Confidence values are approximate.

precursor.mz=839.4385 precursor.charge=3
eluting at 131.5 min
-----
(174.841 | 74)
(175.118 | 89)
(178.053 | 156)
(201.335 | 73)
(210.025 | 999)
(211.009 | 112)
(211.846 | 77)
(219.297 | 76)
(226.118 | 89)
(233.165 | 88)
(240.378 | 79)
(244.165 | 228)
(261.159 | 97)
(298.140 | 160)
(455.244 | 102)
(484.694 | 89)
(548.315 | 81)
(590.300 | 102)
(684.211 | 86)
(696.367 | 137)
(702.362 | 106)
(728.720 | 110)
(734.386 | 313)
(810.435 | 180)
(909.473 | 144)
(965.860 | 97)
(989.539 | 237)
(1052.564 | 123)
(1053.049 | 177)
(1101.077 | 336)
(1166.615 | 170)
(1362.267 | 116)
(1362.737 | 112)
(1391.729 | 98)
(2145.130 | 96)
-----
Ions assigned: 548.315: y(4); 909.473: y(7) +FVD; 455.244: y(7)^2+; 1166.615: y(10) +SGI; 1391.729: y(12) +PQ; 696.367: y(12)^2+; 1101.077: y(19)^2+; 734.386: y(19)^3+; 298.140: b(3)-H2O
First choice: DSLPPWKGPFPQSGIFVDKWSK
Confidence: 90%
Elemental formula: C121H174N28O31
Error: +1.5 ppm
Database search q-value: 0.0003

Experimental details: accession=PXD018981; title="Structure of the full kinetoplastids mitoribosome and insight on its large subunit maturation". Species in the dataset: Leishmania tarentolae and Trypanosoma cruzi cruzi. Proteins precipitated in cold ammonium acetate/methanol, digested with trypsin, analysed by nanoLC-MS/MS on a Q Exactive Plus with EASY-nanoLC 1000, label-free. Proteolysis was carried out with trypsin.